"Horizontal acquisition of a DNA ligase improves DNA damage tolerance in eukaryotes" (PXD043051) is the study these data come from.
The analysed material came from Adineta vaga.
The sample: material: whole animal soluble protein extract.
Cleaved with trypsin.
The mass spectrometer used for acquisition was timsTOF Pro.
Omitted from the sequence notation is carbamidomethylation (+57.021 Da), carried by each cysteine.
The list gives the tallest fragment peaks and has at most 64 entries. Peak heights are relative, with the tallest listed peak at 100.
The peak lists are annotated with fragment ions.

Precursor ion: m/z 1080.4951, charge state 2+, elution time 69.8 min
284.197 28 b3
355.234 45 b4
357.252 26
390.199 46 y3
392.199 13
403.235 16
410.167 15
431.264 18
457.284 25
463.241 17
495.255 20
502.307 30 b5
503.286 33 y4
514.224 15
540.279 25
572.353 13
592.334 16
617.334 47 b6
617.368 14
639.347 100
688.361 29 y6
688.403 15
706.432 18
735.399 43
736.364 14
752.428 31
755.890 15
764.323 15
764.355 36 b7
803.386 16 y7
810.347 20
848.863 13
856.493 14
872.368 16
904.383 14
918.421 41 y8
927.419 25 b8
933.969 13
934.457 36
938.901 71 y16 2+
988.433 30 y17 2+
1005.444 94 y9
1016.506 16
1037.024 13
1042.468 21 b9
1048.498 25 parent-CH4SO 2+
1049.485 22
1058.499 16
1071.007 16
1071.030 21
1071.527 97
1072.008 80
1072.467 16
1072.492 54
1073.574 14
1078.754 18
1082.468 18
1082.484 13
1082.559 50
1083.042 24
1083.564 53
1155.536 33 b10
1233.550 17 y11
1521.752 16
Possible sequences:
1. LAVAFDM(+15.99)YDISDDGQIDQK, probability 99%
Intensity explained: 36%
Bond coverage: 14 of 18
Order not shown by the fragments: L1-A2, G14-Q15, D17-K19